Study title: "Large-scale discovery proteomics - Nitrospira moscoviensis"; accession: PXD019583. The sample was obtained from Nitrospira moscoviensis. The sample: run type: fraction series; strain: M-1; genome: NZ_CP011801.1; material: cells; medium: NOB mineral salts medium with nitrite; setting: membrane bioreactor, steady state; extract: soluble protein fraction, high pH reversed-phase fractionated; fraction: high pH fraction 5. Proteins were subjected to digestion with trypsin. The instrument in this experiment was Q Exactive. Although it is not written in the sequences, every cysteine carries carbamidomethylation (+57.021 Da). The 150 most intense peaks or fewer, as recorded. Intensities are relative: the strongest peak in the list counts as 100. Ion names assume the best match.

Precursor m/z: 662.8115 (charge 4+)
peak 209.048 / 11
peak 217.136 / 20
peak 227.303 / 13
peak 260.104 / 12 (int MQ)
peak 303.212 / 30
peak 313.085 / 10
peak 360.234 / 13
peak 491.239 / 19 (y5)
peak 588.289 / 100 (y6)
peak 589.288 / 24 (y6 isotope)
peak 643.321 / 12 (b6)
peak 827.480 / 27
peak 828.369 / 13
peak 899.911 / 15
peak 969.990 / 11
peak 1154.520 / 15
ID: AAMQQLPAEHHVEDVGTVM(+15.99)PGMAGR
Certainty: 55%
Competing matches: something unlisted 45%
Measured neutral mass: 2647.217 Da